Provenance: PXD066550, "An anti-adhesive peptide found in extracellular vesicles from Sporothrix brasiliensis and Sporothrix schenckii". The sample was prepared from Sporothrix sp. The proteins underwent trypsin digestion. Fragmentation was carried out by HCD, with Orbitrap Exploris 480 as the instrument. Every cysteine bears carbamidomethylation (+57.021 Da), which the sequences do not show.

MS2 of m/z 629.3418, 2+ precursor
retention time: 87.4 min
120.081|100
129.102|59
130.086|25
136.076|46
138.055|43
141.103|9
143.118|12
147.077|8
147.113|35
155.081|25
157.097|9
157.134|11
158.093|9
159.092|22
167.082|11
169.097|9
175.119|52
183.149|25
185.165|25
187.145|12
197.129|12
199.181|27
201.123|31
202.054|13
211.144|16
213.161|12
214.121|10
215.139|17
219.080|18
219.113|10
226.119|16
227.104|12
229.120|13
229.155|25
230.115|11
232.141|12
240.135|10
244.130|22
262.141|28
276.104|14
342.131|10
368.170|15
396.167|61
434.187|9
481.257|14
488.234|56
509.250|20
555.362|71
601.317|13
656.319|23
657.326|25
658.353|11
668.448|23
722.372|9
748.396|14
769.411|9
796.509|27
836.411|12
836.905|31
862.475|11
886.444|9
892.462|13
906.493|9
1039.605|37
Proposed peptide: AM(+15.99)GWQIPLIGR - 99%
Modified residues: oxidation on M2 | Elemental formula: C57H92N16O14S | Monoisotopic mass: 1256.6700 Da | Intensity explained: 22% | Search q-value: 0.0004 | Protein match: Beta subunit of fatty acid synthetase (FAS1_2, A0ABP0B1J6) | Protein positions: 670-680 | Observed mass: 1256.669 Da | Residues whose order the peaks leave open: A1-M2, P7-I9
Fragment annotation: y(1) 175.119; y(2) 232.141; y(5) 555.362; y(6) 668.448; y(7) 796.509; y(9) 1039.605; b(2) 219.080; b(3) 276.104; y(1)-17 158.093; b(2)-64 155.081; immonium W 159.092